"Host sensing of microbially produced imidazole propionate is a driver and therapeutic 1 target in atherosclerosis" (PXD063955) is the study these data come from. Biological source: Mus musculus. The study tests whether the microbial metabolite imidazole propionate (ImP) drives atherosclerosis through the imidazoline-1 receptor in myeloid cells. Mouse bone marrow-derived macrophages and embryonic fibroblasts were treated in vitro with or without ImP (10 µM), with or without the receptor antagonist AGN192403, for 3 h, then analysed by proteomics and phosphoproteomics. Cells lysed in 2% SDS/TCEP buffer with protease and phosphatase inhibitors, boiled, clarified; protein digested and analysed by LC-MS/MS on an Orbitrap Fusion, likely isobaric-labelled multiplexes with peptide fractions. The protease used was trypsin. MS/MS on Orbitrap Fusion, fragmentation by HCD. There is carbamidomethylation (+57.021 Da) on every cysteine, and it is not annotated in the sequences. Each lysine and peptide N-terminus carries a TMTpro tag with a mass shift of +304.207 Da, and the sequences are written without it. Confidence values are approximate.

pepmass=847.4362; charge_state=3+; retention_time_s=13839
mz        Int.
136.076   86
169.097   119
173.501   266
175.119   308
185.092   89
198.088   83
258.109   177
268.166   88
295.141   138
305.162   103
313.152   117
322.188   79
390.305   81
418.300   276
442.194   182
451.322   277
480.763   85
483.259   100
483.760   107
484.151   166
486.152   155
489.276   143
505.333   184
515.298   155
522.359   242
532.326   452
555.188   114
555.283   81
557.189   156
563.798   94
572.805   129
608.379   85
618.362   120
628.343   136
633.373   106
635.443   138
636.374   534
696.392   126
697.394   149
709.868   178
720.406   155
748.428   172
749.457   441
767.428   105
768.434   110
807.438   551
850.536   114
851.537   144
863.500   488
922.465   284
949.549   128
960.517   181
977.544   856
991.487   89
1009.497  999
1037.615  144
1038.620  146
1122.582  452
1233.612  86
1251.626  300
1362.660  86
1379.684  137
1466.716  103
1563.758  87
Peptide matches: {"ISMINNPSQEISDSSTPIFR": 0.99}
Chemical formula: C103[13C]7H179N27[15N]2O37S
Calculated mass: 2539.2913 Da
Precursor error: -1.8 ppm
Intensity explained: 67%
Protein match: UDP-glucose:glycoprotein glucosyltransferase 1 (Uggt1, Q6P5E4)
Taxon: Mus musculus
Precursor neutral mass: 2539.287 Da
Peak labels:
- 175.119: y1
- 322.188: y2
- 532.326: y4
- 633.373: y5
- 720.406: y6
- 807.438: y7
- 922.465: y8
- 1009.497: y9
- 1122.582: y10
- 1251.626: y11
- 1379.684: y12
- 1466.716: y13
- 1563.758: y14
- 418.300: b1
- 505.333: b2
- 636.374: b3
- 749.457: b4
- 863.500: b5
- 977.544: b6
- 305.162: y2-17
- 515.298: y4-17
- 991.487: y9-18
- 1233.612: y11-18
- 1362.660: y12-17
- 618.362: b3-18
- 960.517: b6-17
- 390.305: a1
- 608.379: a3
- 949.549: a6
- 185.092: internal-PS
- 258.109: internal-QE
- 295.141: internal-PSQ-18
- 313.152: internal-PSQ
- 442.194: internal-PSQE